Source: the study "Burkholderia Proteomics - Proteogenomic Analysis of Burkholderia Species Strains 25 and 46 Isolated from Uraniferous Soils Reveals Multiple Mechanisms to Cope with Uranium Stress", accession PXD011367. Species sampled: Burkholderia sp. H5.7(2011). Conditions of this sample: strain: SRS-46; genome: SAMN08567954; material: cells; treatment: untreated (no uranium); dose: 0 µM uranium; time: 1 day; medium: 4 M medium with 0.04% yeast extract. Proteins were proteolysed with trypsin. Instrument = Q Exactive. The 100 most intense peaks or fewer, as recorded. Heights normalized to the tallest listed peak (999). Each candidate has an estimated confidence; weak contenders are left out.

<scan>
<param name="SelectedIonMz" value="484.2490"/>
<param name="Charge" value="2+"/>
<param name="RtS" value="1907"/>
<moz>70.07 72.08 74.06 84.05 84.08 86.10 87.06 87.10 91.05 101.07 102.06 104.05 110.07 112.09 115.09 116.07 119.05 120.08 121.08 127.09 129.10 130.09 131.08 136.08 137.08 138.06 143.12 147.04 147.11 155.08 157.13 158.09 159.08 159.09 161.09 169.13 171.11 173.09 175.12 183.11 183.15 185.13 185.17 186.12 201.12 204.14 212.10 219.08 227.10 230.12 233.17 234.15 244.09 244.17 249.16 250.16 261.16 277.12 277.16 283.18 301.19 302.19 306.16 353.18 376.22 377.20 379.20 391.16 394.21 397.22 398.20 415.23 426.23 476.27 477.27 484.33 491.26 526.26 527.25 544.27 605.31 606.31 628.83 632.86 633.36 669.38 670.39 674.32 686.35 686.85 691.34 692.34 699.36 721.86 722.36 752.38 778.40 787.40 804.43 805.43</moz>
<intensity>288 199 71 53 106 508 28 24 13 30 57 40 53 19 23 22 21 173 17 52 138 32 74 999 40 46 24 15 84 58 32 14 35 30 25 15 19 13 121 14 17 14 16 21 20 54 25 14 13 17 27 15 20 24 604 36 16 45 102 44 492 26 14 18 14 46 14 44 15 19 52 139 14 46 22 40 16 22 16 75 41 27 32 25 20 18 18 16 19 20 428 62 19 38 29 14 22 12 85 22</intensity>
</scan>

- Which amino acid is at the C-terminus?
  K, that is, lysine.

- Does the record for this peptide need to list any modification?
  No modification to report.

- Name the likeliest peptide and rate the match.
  YLFENPGK - near certain, 99%

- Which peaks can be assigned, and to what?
  Imm-P 70.07, Imm-E-H2O 84.05, Imm-K-NH3 84.08, Imm-L/I 86.10, Imm-N 87.06, Imm-L/I isotope 87.10, Imm-E 102.06, Imm-F 120.08, Imm-F isotope 121.08, int(PG-CO) 127.09, y1-H2O 129.10, y1-NH3 130.09, Imm-Y 136.08, Imm-Y isotope 137.08, y1 147.11, int(PG) 155.08, y2-H2O 186.12, y2 204.14, int(NP) 212.10, int(LF-CO) 233.17, int(EN) 244.09, a2 249.16, a2 isotope 250.16, int(LF) 261.16, int(FE) 277.12, b2 277.16, y3-H2O 283.18, y3 301.19, y3 isotope 302.19, int(FEN) 391.16, y4-H2O 397.22, y4-NH3 398.20, y4 415.23, y5-H2O 526.26, y5-NH3 527.25, y5 544.27, y6 691.34, y6 isotope 692.34, y7-NH3 787.40, y7 804.43, y7 isotope 805.43

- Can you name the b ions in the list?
  b2.

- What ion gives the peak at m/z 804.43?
  m/z 804.43 = y7; the last 7 residues (LFENPGK), charge 1+.

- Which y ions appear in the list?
  y1, y2, y3, y4, y5, y6 and y7.

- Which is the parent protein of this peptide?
  Fructose-1,6-bisphosphate aldolase (fba, A0AA88Z7X9, Burkholderia cepacia), residues 291 to 298; it is shared, with other genes numbering 8.